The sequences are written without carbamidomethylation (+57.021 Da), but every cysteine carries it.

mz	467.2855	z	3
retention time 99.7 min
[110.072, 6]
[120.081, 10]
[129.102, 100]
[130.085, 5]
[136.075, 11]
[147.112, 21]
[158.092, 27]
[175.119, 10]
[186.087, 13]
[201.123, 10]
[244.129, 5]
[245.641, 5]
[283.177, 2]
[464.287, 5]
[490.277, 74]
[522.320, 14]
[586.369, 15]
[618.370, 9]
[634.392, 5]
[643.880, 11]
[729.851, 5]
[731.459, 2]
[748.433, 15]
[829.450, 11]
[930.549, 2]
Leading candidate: LDKIAQLKPAFR
Conf.: 0.99
Modified residues: none
Theoretical neutral mass: 1398.8347 Da
Precursor error: -0.0 ppm
Share of listed intensity explained: 49%
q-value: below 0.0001
Taxon: Pseudomonas putida
Annotated peaks: y4 490.277; y1-NH3 158.092; y10^2 586.369; y9^2 522.320; y11^2 643.880; F immonium 120.081; a2 201.123; y1 175.119; y5 618.370; y4^2 245.641; int. DK 244.129; y6 731.459; y8 930.549

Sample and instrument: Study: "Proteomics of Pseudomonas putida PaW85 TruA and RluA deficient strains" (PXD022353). The biological source of the sample is Pseudomonas putida KT2440. Sample conditions: strain: PaW85 (KT2440 isogenic); material: whole cells; genotype: wild type; medium: M9 glucose + casamino acids; time: mid-log phase. The sample was digested using trypsin. Acquired on LTQ Orbitrap XL.